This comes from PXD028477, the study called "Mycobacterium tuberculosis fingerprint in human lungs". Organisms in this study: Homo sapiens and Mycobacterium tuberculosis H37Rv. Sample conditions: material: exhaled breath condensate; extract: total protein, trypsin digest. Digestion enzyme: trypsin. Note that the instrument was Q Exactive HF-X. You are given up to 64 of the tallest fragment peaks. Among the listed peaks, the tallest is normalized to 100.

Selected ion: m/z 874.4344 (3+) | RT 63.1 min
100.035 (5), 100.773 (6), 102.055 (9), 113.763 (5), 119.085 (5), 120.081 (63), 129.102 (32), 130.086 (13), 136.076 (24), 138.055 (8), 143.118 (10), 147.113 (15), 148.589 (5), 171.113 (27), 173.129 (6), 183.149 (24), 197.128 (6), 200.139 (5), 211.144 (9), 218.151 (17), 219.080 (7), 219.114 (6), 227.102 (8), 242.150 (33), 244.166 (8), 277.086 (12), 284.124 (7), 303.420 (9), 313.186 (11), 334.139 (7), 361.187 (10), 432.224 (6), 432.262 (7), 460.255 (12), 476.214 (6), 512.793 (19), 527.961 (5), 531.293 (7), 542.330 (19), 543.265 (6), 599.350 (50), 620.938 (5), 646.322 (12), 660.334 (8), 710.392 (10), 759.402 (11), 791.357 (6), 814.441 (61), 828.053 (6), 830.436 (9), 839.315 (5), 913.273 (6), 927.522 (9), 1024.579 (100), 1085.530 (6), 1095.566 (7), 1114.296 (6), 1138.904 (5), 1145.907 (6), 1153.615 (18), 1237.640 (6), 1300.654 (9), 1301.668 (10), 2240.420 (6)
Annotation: 1024.579: y11, 120.081: immonium F, 814.441: y9, 599.350: y7, 242.150: b3, 129.102: y1-18, 171.113: b2, 183.149: int PI-28, 542.330: y6, 512.793: y11^2+, 1153.615: y12, 218.151: y2, 147.113: y1, 130.086: y1-17, 646.322: b7, 460.255: b5, 277.086: int M[Oxidation]E, 759.402: b8, 313.186: b4, 143.118: a2, 1301.668: y13 13C, 361.187: int AAAF, 211.144: int PI, 102.055: immonium E, 927.522: y10, 830.436: b9, 1300.654: y13, 227.102: int EP, 432.262: a5, 531.293: b6, 334.139: int FAD, 219.080: int AM[Oxidation], 1085.530: b12-18, 219.114: int AF, 200.139: y2-18
Possible identities:
1) VAAAFADIAGSEFAM[Oxidation]EPISQGPGGIAK, 0.99
PTMs: oxidation on M15; Elemental formula: C116H181N29O38S; Calculated mass: 2620.2843 Da; Backbone bonds with an ion: 17 of 26; Protein match: Conserved protein (Rv1780, O53931); Organism: Mycobacterium tuberculosis; Observed mass: 2620.281 Da; Order not shown by the fragments: V1-A2, G10-A14, S19-Q20, P22-I25